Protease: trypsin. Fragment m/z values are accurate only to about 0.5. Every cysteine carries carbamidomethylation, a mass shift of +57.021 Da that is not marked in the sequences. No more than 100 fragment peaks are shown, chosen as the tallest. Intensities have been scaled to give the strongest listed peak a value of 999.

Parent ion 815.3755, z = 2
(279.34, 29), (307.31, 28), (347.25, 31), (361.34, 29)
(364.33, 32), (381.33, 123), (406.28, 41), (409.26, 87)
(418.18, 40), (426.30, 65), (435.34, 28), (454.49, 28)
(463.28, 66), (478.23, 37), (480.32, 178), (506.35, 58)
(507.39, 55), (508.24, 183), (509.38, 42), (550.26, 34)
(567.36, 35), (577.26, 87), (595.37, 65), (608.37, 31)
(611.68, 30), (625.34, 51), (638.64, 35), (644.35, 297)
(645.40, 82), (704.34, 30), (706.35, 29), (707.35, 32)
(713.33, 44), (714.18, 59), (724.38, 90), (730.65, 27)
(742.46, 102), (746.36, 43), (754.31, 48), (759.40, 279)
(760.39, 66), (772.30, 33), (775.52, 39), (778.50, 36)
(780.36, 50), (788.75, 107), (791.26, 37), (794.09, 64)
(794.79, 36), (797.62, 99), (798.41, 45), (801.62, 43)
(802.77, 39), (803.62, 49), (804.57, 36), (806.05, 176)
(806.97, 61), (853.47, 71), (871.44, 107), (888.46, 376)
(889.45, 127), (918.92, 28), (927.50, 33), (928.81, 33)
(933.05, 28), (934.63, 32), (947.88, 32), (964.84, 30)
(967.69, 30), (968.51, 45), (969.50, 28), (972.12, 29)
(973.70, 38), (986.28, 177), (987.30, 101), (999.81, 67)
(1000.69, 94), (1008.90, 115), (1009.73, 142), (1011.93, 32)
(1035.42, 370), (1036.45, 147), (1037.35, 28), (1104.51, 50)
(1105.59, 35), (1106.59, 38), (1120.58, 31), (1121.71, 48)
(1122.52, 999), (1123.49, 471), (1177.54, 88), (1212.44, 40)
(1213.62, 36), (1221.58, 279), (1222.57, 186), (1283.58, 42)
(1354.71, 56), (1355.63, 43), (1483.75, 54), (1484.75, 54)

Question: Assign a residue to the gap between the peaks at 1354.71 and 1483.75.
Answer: Here the gap is 129.04, a match for glutamate (E) with its residue mass of 129.04.

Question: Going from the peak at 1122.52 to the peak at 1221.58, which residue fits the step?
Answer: That is a gap of 99.06, so it matches valine (V) (residue mass 99.07).

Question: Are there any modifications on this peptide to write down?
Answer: No, nothing to report.

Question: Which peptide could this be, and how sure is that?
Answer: GFGFVSFEDPEAAEK
Estimated confidence: 99%
Runners-up: none found

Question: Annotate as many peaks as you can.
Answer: 347.25 = y3+, 418.18 = y4+, 644.35 = y6+, 759.40 = y7+, 888.46 = y8+, 1035.42 = y9+, 1122.52 = y10+, 1221.58 = y11+, 713.33 = y13++, 409.26 = b4+, 508.24 = b5+, 595.37 = b6+, 742.46 = b7+, 871.44 = b8+, 1283.58 = b12+, 1354.71 = b13+, 1483.75 = b14+, 1104.51 = y10-H2O+, 577.26 = b6-H2O+, 724.38 = b7-H2O+, 853.47 = b8-H2O+, 968.51 = b9-H2O+, 381.33 = a4+, 480.32 = a5+, 567.36 = a6+, 509.38 = b5+ 13C, 645.40 = y6+ 13C, 760.39 = y7+ 13C, 889.45 = y8+ 13C, 969.50 = b9-H2O+ 13C, 1036.45 = y9+ 13C, 1123.49 = y10+ 13C, 1222.57 = y11+ 13C, 1355.63 = b13+ 13C, 1484.75 = b14+ 13C